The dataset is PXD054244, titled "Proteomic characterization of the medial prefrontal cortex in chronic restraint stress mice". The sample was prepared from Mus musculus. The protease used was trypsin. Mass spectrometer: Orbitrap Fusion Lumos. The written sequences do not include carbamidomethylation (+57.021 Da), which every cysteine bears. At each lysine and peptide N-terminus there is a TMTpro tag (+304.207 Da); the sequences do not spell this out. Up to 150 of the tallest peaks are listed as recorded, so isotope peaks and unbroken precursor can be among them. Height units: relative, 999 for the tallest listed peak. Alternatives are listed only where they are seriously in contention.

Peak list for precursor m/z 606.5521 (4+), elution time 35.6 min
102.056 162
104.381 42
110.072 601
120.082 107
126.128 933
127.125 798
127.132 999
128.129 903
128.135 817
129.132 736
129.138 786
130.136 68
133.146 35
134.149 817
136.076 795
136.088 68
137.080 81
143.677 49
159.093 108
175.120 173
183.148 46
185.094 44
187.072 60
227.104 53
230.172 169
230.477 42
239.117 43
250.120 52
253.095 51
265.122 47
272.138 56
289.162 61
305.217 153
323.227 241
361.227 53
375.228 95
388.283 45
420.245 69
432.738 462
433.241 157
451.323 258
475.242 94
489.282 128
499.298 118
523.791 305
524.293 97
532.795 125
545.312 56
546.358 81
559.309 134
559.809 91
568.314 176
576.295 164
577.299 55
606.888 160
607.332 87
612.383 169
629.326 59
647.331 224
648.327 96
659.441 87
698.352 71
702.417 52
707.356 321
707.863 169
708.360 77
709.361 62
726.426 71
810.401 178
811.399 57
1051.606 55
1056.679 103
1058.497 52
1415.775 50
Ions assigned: 175.120: y1 +R, 289.162: y2 +N, 475.242: y3 +W, 576.295: y4 +T, 647.331: y5 +A, 810.401: y6 +Y, 499.298: b2 +GH, 612.383: b3 +L, 375.228: b4^2 +H, 432.738: b5^2 +D, 489.282: b6^2 +L, 532.795: b7^2 +S, 568.314: b8^2 +A, 707.356: b10^2 +YD, 272.138: y2-NH3, 629.326: y5-H2O, 523.791: b7-H2O^2, 559.309: b8-H2O^2, 698.352: b10-H2O^2, 187.072: internal DA, 253.095: internal HD, 102.056: immonium E, 110.072: immonium H, 136.076: immonium Y, 159.093: immonium W, 305.217: tag ion, 126.128: reporter ion, 127.125: reporter ion, 127.132: reporter ion, 128.129: reporter ion, 128.135: reporter ion, 129.132: reporter ion, 129.138: reporter ion, 130.136: reporter ion, 133.146: reporter ion, 134.149: reporter ion, 137.080: immonium Y+i, 433.241: b5^2+i, 524.293: b7-H2O^2+i, 559.809: b8-H2O^2+i, 577.299: y4+i, 707.863: b10^2+i, 708.360: b10^2+2i, 811.399: y6+i
Candidate: GHLHDLSAYDAEYATWNR (99%)
Modified residues: only the fixed ones; Monoisotopic mass: 2422.1627 Da; Bond coverage: 14 of 17; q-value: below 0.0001; Protein match: Splicing factor, suppressor of white-apricot homolog (Sfswap, Q3USH5); Observed mass: 2422.179 Da